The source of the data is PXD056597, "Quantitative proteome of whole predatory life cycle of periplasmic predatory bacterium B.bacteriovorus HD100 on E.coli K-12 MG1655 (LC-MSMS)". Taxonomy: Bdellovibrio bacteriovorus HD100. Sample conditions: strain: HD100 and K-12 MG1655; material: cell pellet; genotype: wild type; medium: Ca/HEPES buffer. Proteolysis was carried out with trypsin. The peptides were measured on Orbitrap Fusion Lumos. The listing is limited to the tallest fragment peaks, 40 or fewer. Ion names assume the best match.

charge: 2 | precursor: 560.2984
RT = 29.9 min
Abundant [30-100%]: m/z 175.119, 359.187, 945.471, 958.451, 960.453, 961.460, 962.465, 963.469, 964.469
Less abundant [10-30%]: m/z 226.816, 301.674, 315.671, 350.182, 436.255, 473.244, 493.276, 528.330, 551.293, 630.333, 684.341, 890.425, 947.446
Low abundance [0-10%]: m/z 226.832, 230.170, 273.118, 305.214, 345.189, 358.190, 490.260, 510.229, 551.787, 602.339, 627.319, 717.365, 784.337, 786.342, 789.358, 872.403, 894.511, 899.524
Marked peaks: 175.119 (y1) | 490.260 (y4) | 627.319 (y5) | 684.341 (y6) | 436.255 (b1) | 493.276 (b2) | 630.333 (b3) | 717.365 (b4) | 359.187 (b4++) | 945.471 (b6) | 473.244 (b6++) | 273.118 (y2-NH3) | 350.182 (b4-H2O++) | 602.339 (a3) | 551.293 (precursor-H2O++) | 551.787 (precursor-NH3++) | 305.214 (intact tag)
Likeliest peptide: (tmtpro)-MGHSIDR (confidence 99%)
Modified residues: a TMTpro tag on the N-terminus
Formula: C40[13C]7H79N13[15N]2O14S
Calculated monoisotopic mass: 1118.5827 Da
Precursor error: -0.4 ppm
Explained intensity: 31%
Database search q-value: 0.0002
Protein: Large ribosomal subunit protein bL9 (rplI, Q6MRP1)
Taxon: Bdellovibrio bacteriovorus
Observed mass: 1118.582 Da
Order taken from the database: I5-D6